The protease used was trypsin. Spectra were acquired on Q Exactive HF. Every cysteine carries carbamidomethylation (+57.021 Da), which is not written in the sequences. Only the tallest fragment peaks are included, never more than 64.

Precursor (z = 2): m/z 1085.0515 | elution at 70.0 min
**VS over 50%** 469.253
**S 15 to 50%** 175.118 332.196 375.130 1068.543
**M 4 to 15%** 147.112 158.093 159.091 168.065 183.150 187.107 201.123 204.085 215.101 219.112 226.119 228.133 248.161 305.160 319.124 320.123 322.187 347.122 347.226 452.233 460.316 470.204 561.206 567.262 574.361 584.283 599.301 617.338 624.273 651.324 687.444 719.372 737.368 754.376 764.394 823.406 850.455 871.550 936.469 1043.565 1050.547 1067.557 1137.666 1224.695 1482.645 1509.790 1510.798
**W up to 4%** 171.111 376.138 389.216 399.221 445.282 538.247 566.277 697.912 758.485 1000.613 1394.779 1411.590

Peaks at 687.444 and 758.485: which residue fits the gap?
Observed 71.041, residue mass 71.037, matched to alanine (A).

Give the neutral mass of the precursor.
It comes to 2168.088 Da, via (m/z − 1.00728) × 2.

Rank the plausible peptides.
DVCWVDGISHELAINLVTK - confident, 99%

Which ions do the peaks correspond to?
y1 (147.112), y2 (248.161), y3 (347.226), y4 (460.316), y5 (574.361), y6 (687.444), y7 (758.485), y8 (871.550), y9 (1000.613), y10 (1137.666), y11 (1224.695), y13 (1394.779), y13(2+) (697.912), b2 (215.101), b3 (375.130), b4 (561.206), b13 (1482.645), a2 (187.107), immonium W (159.091)

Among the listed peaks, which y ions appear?
y1, y2, y3, y4, y5, y6, y7, y8, y9, y10, y11 and y13.

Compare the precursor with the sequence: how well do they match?
The m/z should be 1085.0541 in theory, so the error is -2.4 ppm.

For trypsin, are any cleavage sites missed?
None were missed.

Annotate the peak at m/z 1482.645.
What appears at m/z 1482.645 is b13, namely the first 13 residues (DVCWVDGISHELA), charge 1+.